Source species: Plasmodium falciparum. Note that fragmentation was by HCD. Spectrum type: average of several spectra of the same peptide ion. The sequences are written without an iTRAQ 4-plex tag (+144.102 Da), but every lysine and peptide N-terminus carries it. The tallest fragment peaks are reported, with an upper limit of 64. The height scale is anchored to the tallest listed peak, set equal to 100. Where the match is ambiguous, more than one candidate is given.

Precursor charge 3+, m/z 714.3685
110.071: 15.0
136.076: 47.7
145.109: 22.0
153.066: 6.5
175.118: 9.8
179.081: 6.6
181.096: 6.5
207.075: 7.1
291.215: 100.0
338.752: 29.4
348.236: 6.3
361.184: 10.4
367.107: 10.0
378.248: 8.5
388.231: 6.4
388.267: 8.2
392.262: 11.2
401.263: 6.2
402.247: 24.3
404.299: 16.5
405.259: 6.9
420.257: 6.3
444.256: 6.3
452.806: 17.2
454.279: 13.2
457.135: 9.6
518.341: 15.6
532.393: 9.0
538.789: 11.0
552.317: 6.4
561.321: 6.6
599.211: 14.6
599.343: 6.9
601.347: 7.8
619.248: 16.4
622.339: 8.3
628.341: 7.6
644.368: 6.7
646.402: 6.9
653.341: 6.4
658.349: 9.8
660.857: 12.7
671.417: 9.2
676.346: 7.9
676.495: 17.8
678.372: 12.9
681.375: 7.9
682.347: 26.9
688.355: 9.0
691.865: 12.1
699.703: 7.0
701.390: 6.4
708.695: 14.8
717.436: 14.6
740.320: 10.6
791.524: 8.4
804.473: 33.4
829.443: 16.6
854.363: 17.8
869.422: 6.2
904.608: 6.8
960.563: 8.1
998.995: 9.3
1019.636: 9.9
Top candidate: TDSYENHMDLDKIK
ID confidence: near certain
Modified residues: only the fixed ones | Elemental formula: C84[13C]9H149N22[15N]3O30S | Cleavages seen: 9 of 13
Fragment matches: 291.215 (y1), 404.299 (y2), 676.495 (y3), 338.752 (y3 2+), 791.524 (y4), 904.608 (y5), 452.806 (y5 2+), 1019.636 (y6), 644.368 (y8 2+), 701.390 (y9 2+), 361.184 (b2), 740.320 (b5), 854.363 (b6), 619.248 (b9 2+), 708.695 (precursor-NH3 3+), 388.231 (int. DK), 110.071 (immonium H), 136.076 (immonium Y), 145.109 (cleaved tag)